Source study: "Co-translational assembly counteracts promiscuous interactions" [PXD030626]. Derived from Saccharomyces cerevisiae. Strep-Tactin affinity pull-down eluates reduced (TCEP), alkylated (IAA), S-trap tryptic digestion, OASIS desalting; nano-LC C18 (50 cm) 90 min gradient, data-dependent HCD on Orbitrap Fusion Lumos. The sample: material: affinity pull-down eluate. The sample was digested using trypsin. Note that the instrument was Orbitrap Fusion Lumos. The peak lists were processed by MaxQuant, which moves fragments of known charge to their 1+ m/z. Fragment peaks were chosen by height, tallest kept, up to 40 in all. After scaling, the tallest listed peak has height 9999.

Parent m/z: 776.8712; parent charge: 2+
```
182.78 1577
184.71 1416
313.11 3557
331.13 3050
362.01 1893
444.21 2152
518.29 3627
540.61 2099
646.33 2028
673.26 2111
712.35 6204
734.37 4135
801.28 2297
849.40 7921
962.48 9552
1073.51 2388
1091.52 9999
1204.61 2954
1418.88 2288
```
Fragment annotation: y4 at 518.29, y6 at 734.37, y7 at 849.40, y8 at 962.48, y9 at 1091.52, y10 at 1204.61, y11(2+) at 646.33, y9-H2O at 1073.51, b4-H2O at 331.13, b5-H2O at 444.21
Rank 1: SSSSLELDSEKNEK
ID confidence: near certain
Lower-ranked matches: -
PTMs: none
Elemental formula: C62H105N17O29
Error: +0.9 ppm
Matched intensity: 67%
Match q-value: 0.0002
Protein match: Golgin IMH1 (IMH1, Q06704)
Location: 854-867
Taxon: Saccharomyces cerevisiae
Order taken from the database: S9-E10, K11-K14